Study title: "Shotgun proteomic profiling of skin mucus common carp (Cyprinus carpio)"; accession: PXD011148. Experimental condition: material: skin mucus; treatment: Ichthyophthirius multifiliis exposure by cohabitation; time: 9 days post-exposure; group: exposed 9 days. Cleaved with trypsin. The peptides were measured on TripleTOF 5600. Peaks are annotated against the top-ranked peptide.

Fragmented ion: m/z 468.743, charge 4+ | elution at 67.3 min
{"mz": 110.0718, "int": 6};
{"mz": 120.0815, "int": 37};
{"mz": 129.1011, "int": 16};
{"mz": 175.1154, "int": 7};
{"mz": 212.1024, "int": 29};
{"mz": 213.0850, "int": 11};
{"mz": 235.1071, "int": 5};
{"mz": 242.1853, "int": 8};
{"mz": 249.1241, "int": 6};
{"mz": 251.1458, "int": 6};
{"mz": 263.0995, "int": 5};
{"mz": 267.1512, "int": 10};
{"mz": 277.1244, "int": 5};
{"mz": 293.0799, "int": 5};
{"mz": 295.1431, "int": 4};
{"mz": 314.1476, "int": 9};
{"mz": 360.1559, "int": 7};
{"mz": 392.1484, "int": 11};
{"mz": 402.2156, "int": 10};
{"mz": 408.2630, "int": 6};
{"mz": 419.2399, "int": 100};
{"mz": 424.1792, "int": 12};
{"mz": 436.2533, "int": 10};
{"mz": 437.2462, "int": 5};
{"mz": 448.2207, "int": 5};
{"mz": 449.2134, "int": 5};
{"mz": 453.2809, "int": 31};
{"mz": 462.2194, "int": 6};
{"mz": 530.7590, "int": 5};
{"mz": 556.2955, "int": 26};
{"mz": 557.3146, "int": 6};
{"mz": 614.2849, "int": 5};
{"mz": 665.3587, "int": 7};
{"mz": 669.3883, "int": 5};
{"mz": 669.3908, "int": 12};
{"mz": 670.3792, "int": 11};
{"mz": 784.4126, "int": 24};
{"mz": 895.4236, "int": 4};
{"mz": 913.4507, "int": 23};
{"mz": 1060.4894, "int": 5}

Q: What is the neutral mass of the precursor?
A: 1870.943 Da [(m/z − 1.00728) × 4].

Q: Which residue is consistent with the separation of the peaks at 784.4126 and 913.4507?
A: The two peaks differ by 129.0381; this matches glutamate (E), residue mass 129.0426.

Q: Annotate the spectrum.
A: 419.2399 (y3 +PFR), 556.2955 (y4 +H), 669.3883 (y5 +L), 784.4126 (y6 +D), 913.4507 (y7 +E), 530.7590 (y8^2 +F), 242.1853 (b2 +KI), 453.2809 (b4 +PN), 665.3587 (b6 +PD), 402.2156 (y3-NH3), 448.2207 (y7-H2O^2), 436.2533 (b4-NH3), 212.1024 (int. PN), 213.0850 (int. PD), 235.1071 (int. DF-CO), 263.0995 (int. DF), 295.1431 (int. FF), 360.1559 (int. PDF), 424.1792 (int. PNPD), 110.0718 (Imm-H), 120.0815 (Imm-F)

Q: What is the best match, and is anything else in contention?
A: KIPNPDFFEDLHPFR - confident